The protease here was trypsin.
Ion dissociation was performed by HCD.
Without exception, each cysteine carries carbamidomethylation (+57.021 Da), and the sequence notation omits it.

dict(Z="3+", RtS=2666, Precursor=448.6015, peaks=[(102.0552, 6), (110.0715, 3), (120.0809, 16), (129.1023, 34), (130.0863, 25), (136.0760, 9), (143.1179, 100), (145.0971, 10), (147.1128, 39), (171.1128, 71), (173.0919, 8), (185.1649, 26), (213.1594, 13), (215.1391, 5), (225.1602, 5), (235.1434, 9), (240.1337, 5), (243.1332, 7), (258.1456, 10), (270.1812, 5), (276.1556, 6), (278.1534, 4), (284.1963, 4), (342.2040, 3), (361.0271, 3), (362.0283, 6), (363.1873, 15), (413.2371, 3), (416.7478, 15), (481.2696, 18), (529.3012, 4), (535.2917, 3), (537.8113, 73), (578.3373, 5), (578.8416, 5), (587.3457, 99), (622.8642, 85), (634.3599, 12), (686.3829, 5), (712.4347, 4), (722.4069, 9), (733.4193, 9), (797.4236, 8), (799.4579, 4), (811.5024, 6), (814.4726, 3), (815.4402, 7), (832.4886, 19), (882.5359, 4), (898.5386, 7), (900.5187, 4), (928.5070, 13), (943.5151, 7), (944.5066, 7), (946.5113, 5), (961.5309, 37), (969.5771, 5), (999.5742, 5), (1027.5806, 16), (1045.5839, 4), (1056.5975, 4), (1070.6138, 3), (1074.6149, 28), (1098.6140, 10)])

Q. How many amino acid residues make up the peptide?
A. It contains 12 residues.

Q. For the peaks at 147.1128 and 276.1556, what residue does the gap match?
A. Gap: 129.0428 | Match: glutamate (E) | Residue mass: 129.0426

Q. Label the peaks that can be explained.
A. 147.1128 [y1], 276.1556 [y2], 363.1873 [y3], 733.4193 [y6], 832.4886 [y7], 416.7478 [y7^2], 961.5309 [y8], 481.2696 [y8^2], 1074.6149 [y9], 537.8113 [y9^2], 587.3457 [y10^2], 622.8642 [y11^2], 171.1128 [b2], 270.1812 [b3], 129.1023 [y1-H2O], 130.0863 [y1-NH3], 258.1456 [y2-H2O], 173.0919 [y3-H2O^2], 814.4726 [y7-H2O], 943.5151 [y8-H2O], 944.5066 [y8-NH3], 1056.5975 [y9-H2O], 529.3012 [y9-NH3^2], 578.3373 [y10-H2O^2], 143.1179 [a2], 185.1649 [int(VL-CO)], 213.1594 [int(VL)], 215.1391 [int(TI)], 243.1332 [int(LE)], 284.1963 [int(AVL)], 342.2040 [int(VLE)], 413.2371 [int(AVLE)], 102.0552 [imm(E)], 578.8416 [y10-H2O^2 isotope]

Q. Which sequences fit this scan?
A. VAVLEVRTISEK (prob. 0.99)

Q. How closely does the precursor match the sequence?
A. The error is +0.5 ppm, given a calculated m/z of 448.6013.

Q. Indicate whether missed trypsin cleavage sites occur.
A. Yes; the enzyme missed 1, after R7.

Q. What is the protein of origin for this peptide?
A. MAX gene-associated protein (MGA, Q8IWI9), residues 2081 to 2092.